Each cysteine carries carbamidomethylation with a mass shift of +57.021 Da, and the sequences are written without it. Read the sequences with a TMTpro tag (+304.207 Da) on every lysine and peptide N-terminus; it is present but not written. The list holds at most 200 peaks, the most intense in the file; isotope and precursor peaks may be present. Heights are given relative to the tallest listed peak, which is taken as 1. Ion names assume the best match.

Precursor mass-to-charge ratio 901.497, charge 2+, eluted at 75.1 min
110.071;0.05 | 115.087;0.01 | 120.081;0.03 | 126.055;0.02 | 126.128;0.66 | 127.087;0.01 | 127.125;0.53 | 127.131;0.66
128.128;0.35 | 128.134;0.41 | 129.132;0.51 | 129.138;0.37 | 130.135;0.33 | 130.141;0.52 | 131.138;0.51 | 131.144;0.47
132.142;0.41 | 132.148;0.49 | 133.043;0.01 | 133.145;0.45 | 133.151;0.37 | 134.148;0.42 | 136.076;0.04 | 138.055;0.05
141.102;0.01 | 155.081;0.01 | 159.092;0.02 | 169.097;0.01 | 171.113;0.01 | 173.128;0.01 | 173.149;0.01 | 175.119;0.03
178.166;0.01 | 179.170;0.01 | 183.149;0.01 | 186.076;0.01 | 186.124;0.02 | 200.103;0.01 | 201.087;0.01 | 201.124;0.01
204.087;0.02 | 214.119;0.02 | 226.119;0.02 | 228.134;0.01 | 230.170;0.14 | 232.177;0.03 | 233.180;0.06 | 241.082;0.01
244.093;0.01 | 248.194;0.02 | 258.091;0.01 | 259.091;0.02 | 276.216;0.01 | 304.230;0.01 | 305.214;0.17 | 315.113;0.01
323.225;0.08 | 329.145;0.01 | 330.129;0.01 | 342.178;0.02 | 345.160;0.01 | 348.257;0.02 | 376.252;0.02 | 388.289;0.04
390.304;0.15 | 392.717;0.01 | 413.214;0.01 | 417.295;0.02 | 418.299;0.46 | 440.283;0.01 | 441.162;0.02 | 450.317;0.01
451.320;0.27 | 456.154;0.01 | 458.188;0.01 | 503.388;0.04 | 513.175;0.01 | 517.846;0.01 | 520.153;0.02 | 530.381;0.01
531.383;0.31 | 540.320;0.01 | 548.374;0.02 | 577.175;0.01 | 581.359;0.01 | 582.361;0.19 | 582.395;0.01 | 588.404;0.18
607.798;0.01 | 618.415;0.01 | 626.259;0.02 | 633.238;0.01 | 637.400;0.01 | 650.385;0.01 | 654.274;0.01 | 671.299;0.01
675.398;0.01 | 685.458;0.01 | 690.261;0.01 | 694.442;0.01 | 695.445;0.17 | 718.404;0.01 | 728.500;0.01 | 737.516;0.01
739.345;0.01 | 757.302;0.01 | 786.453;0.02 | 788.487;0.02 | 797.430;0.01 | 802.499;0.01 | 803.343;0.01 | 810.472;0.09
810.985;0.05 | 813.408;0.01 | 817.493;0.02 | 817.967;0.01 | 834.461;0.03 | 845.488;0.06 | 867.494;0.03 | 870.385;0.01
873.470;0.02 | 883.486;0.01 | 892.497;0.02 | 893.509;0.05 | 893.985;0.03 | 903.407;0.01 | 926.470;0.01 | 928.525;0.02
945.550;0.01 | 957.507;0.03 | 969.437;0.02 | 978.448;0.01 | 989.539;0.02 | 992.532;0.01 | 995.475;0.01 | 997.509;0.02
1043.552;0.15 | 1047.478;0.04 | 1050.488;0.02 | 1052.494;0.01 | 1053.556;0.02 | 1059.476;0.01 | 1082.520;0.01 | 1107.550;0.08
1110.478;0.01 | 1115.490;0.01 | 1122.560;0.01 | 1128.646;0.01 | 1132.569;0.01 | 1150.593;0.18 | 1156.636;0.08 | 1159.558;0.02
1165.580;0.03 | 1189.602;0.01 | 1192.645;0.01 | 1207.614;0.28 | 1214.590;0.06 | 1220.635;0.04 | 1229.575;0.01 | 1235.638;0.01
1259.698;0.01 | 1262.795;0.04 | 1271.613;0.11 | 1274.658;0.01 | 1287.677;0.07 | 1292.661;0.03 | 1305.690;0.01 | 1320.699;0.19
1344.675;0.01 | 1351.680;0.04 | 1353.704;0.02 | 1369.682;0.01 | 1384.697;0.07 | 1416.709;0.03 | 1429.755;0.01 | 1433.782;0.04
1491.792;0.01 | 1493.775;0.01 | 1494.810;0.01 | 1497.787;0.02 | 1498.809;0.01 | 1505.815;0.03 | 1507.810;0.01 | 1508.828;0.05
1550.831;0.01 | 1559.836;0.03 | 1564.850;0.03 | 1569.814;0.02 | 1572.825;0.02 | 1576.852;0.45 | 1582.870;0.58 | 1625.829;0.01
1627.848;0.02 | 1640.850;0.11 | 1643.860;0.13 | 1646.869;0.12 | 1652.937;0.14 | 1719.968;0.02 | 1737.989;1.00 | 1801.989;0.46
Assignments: 451.320 y_1, 582.361 y_2, 695.445 y_3, 810.472 y_4, 957.507 y_5, 1214.590 y_7, 607.798 y_7^2, 1271.613 y_8, 1384.697 y_9, 418.299 b_1, 531.383 b_2, 588.404 b_3, 685.458 b_4, 845.488 b_5, 992.532 b_6, 1107.550 b_7, 1220.635 b_8, 1351.680 b_9, 893.509 y_5-CH4SO, 1150.593 y_7-CH4SO, 1207.614 y_8-CH4SO, 1320.699 y_9-CH4SO, 928.525 b_6-CH4SO, 1043.552 b_7-CH4SO, 1156.636 b_8-CH4SO, 1287.677 b_9-CH4SO, 390.304 a_1, 503.388 a_2, 817.493 a_5, 1192.645 a_8, 892.497 precursor-H2O^2, 1801.989 precursor, 315.113 internal-GPC, 520.153 internal-PCM[+15.9949]D, 633.238 internal-PCM[+15.9949]DI, 133.043 imm(C(cam)), 305.214 intact tag, 126.128 reporter, 127.125 reporter, 127.131 reporter, 128.128 reporter, 128.134 reporter, 129.132 reporter, 129.138 reporter, 130.135 reporter, 130.141 reporter, 131.138 reporter, 131.144 reporter, 132.142 reporter, 132.148 reporter, 133.145 reporter, 133.151 reporter, 134.148 reporter
Match: LLGPCM[+15.9949]DIMK, 0.99
Theoretical neutral mass: 1800.9797 Da | Backbone bonds with an ion: 9 of 9 | From protein: cAMP-dependent protein kinase type II-alpha regulatory subunit (Prkar2a, P12368) | Protein positions: 367-376 | Protein's organism: Rattus norvegicus

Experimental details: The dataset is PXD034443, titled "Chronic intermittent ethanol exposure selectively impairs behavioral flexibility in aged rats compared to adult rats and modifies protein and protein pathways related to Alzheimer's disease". In terms of species, the sample is from Rattus norvegicus. Sample conditions: material: hippocampus; time: young adult (8 weeks old at start); tmt mix: ethanol gavage and water gavage rats; fraction: 13. Cleavage enzyme: trypsin. The instrument used was Q Exactive HF.